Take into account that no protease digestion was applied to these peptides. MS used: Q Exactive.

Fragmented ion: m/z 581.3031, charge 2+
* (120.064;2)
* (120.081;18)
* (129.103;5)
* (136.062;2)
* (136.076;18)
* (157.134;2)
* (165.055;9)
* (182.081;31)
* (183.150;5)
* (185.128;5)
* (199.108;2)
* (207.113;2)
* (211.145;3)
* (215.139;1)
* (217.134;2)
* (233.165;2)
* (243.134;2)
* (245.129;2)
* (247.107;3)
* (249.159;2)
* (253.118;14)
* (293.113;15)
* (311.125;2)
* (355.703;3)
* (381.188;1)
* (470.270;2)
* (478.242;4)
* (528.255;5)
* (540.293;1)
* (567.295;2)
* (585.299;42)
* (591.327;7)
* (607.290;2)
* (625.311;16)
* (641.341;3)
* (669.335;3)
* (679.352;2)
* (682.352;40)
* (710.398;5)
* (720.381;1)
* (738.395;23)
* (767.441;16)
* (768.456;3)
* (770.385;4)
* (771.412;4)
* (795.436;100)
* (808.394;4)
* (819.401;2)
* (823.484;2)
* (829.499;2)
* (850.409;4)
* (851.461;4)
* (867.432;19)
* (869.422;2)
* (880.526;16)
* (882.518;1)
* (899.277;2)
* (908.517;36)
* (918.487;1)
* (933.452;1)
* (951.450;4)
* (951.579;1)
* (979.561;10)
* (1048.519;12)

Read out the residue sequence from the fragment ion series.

A neutral mass of 1160.592 Da follows from the precursor at m/z 581.3031 with charge 2+.

Stepping through the y ions from the C-terminus, beginning from water plus a proton (19.018):
y1 182.081: +163.063 = Y
y2 311.125: +129.044 = E
y ion 850.409: +539.284 = a gap (residues unknown)
y ion 951.450: +101.041 = T
y ion 1048.519: +97.069 = P
Beyond the last y ion, up to the whole peptide (MH+): 113.08 = L/I

Start at 1.007 (a proton) and follow the b series from the N-terminus:
b2 211.145: +210.138 = a mass that would fit L/I + P
b ion 591.327: +380.182 = a gap (residues unknown)
b ion 738.395: +147.068 = F
From the last b ion up to MH+ less water: 405.19 = a gap (residues unknown)

From b 591.327, y 850.409 and the neutral mass: 279.13 = a gap (residues unknown)
From b 738.395, y 311.125 and the neutral mass: 113.09 = L/I

Reading, N- to C-terminus: LPT{279.13}FLEY (unresolved stretches are given as masses). Mass does not tell L from I, so L stands for either.

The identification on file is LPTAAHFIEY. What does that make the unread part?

- AAH: calculated 279.133, observed 279.13
The whole peptide comes to 1160.587 Da, against 1160.592 measured.

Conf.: confident, 99%
Annotation: {"y1 +Y": 182.081, "y2 +E": 311.125, "y7": 850.409, "y8 +T": 951.450, "y9 +P": 1048.519, "b2 +LP": 211.145, "b6": 591.327, "b7 +F": 738.395, "y2-H2O": 293.113, "y6-H2O++": 381.188, "y8-H2O": 933.452, "b7-H2O": 720.381, "a2": 183.150, "a7": 710.398, "int. PTAAH": 478.242, "int. PTAAHF": 625.311, "Imm-F": 120.081, "Imm-Y": 136.076}